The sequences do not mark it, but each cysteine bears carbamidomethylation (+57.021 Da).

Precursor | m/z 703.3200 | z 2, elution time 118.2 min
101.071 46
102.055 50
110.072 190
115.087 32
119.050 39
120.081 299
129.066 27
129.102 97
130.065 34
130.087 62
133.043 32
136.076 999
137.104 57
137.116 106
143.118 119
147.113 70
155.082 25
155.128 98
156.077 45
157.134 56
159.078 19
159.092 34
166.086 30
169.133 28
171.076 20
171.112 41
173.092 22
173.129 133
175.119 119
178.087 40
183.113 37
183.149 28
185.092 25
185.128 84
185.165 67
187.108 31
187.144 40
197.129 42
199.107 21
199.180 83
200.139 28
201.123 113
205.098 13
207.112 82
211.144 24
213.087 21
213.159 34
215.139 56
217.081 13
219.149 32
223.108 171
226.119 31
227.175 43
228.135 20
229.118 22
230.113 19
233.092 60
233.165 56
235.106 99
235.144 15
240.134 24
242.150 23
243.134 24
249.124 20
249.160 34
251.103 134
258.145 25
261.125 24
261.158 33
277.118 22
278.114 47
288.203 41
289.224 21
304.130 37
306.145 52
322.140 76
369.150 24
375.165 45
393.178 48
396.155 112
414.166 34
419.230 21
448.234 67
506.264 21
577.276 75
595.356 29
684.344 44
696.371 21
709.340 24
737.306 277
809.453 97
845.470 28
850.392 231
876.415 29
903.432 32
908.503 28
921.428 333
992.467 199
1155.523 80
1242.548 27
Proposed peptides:
1. YSYAALCECLR, probability 0.99
Modifications: only the fixed ones; Elemental formula: C60H92N16O19S2; Calculated monoisotopic mass: 1404.6166 Da; Backbone bonds with an ion: 9 of 10; Taxon: Homo sapiens; Neutral mass: 1404.625 Da; Order not shown by the fragments: Y1-S2
Peak identities:
ion	m/z
y1	175.119
y2	288.203
y3	448.234
y4	577.276
y5	737.306
y6	850.392
y7	921.428
y8	992.467
y9	1155.523
b2	251.103
b3	414.166
b2-H2O	233.092
b3-H2O	396.155
a2	223.108
int. AL-CO	157.134
int. AL	185.128
int. YA-CO	207.112
int. YA	235.106
int. SYA-H2O	304.130
int. YAA	306.145
int. SYA	322.140
int. SYAA	393.178
int. YAAL	419.230
imm. E	102.055
imm. C(cam)	133.043
imm. Y	136.076

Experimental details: Sampled organism(s): Homo sapiens. Sample conditions: material: formalin-fixed paraffin-embedded tumor tissue; clinical group: diffuse large B-cell lymphoma; mixed: patient tumor and super-SILAC cell line standard; extract: tryptic peptides, strong anion exchange fractionation. The technique used to fragment the peptides was HCD.